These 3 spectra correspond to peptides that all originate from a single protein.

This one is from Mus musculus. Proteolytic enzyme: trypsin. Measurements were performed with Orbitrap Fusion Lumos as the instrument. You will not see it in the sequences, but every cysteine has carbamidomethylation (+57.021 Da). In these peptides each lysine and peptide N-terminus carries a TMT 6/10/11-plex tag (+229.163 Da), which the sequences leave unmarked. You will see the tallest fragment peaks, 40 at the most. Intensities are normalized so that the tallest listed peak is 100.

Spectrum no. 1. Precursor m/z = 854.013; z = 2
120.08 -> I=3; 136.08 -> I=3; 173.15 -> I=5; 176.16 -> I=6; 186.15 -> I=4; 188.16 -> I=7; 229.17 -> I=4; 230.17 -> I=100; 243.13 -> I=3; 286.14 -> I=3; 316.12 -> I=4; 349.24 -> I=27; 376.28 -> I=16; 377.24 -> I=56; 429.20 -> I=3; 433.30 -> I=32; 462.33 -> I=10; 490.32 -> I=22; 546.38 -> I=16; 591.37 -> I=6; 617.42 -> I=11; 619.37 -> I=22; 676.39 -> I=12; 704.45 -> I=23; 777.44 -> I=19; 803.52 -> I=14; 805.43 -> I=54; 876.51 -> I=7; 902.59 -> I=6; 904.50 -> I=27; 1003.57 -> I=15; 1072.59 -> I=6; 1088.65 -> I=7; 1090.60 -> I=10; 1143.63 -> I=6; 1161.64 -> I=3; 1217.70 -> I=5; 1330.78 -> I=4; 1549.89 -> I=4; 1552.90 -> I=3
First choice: FIEGEVVSALGK, 99%
Assignments:
120.08 Imm-F
230.17 tag ion
243.13 int. IE
286.14 int. GEV
316.12 int. EGE
349.24 a1
376.28 y1
377.24 b1
429.20 int. IEGE
433.30 y2
462.33 a2
490.32 b2
546.38 y3
591.37 a3
617.42 y4
619.37 b3
676.39 b4
704.45 y5
777.44 a5
803.52 y6
805.43 b5
876.51 a6
902.59 y7
904.50 b6
1003.57 b7
1072.59 b8-H2O
1088.65 y9
1090.60 b8
1143.63 b9-H2O
1161.64 b9
1217.70 y10
1330.78 y11

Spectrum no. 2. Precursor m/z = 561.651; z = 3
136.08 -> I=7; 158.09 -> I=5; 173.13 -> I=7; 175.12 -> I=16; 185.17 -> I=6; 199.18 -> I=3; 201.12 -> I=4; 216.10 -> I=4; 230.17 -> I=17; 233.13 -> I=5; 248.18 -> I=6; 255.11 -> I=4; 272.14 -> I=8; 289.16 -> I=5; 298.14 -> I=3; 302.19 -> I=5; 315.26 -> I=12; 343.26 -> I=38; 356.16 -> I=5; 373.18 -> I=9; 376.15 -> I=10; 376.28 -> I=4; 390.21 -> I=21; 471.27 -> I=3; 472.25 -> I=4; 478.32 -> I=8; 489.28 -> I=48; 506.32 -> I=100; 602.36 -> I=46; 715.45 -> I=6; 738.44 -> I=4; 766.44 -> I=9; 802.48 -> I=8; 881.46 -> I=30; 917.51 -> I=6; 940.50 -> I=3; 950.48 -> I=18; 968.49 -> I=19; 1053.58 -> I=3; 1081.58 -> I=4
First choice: IYPYDSLIVTNR, 99%
Assignments:
136.08 Imm-Y
158.09 y1-NH3
173.13 int. SL-CO
175.12 y1
201.12 int. SL
216.10 int. TN
230.17 tag ion
272.14 y2-NH3
289.16 y2
315.26 a1
343.26 b1
373.18 y3-NH3
376.15 int. PYD
390.21 y3
471.27 y4-H2O
472.25 y4-NH3
478.32 a2
489.28 y4
506.32 b2
602.36 y5
715.45 y6
738.44 a4
766.44 b4
802.48 y7
881.46 b5
917.51 y8
940.50 a6
950.48 b6-H2O
968.49 b6
1053.58 a7
1081.58 b7

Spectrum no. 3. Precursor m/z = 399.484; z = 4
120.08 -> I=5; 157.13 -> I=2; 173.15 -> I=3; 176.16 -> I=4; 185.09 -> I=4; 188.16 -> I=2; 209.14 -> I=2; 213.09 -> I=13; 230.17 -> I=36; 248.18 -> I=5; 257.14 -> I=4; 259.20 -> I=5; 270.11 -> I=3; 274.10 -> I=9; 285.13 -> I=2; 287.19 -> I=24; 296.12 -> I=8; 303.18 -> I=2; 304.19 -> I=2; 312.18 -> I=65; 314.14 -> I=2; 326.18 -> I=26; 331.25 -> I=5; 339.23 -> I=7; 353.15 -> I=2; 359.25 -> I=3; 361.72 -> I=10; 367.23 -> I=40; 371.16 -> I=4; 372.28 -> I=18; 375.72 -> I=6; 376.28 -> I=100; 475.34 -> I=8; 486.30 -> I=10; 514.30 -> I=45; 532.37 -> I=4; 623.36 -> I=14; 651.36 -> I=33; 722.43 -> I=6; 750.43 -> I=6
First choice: HFHVPDTGVK, 99%
Assignments:
120.08 Imm-F
185.09 int. PD-CO
213.09 int. PD
230.17 tag ion
257.14 int. FH-CO
274.10 int. DTG
285.13 int. FH
296.12 int. PDT-H2O
314.14 int. PDT
326.18 b3++
339.23 a1
359.25 y1-NH3
367.23 b1
371.16 int. PDTG
375.72 b4++
376.28 y1
475.34 y2
486.30 a2
514.30 b2
532.37 y3
623.36 a3
651.36 b3
722.43 a4
750.43 b4

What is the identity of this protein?
Actin-binding LIM protein 2 (Ablim2, Q8BL65).

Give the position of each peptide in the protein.
FIEGEVVSALGK (89-100), HFHVPDTGVK (420-429), IYPYDSLIVTNR (549-560).

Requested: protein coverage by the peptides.
34 of the 612 residues, or 6%.